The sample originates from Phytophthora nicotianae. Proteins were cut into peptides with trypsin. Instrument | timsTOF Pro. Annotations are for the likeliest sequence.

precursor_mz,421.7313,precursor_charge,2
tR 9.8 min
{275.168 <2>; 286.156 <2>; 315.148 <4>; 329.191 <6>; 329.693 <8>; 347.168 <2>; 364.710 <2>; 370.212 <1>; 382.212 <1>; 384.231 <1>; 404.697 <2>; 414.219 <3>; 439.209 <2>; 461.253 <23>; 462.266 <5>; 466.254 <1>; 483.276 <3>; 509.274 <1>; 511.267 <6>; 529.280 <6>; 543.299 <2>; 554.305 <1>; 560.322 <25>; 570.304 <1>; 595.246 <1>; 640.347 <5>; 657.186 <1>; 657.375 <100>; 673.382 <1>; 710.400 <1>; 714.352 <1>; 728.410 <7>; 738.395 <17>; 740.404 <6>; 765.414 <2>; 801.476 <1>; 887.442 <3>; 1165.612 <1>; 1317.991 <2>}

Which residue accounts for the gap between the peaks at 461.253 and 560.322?
They sit 99.069 apart, and that matches valine (V) (residue mass 99.068).

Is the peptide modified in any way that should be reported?
No.

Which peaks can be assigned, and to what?
286.156 = internal VW, 315.148 = internal WQ, 329.191 = y5^2, 364.710 = y6^2, 382.212 = b4, 414.219 = internal VWQ, 461.253 = y3, 511.267 = internal PVWQ, 543.299 = y4-NH3, 560.322 = y4, 640.347 = y5-NH3, 657.375 = y5, 728.410 = y6

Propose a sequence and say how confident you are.
1) NAPVWQK, 0.99

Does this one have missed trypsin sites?
There are none.

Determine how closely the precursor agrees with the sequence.
The mass error is +4.0 ppm, as the calculated m/z is 421.7296.

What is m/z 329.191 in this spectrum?
The ion y5^2 gives the peak at m/z 329.191; it corresponds to the last 5 residues (PVWQK), charge 2+.